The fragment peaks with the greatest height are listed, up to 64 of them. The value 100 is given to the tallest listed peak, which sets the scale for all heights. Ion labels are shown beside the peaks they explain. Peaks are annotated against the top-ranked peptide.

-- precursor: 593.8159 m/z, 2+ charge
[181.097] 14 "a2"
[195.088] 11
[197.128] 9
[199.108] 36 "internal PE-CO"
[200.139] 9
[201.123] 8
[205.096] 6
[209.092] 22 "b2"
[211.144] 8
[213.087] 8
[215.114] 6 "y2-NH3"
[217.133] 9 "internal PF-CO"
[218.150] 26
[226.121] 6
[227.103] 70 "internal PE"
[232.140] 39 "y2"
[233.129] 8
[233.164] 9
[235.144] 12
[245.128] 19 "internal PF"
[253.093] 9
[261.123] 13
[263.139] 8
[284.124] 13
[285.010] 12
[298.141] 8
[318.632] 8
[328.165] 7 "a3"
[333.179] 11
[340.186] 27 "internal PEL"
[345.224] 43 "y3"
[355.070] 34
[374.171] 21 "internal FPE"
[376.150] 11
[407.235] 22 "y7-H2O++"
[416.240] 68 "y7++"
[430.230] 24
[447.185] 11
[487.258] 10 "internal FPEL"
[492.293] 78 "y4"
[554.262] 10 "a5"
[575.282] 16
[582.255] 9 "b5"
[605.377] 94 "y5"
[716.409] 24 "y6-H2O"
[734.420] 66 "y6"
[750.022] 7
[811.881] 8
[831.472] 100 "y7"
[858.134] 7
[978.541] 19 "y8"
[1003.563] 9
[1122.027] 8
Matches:
- (pyro)-QPFPELFLGR (99%)
Formula: C58H83N13O14; Calculated monoisotopic mass: 1185.6182 Da; Precursor error: -0.8 ppm; Matched intensity: 71%; Cleavages seen: 7 of 9; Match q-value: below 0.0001; Protein's organism: Chlorobaculum tepidum; Residues whose order the peaks leave open: Q1-P2, G9-R10

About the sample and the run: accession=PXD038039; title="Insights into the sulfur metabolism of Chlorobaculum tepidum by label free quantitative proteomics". The origin of the sample is Chlorobaculum tepidum TLS. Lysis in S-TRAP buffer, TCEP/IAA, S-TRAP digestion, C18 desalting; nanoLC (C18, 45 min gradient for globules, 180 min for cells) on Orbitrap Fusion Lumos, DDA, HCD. The digest was prepared with trypsin. Fragmentation was done with HCD.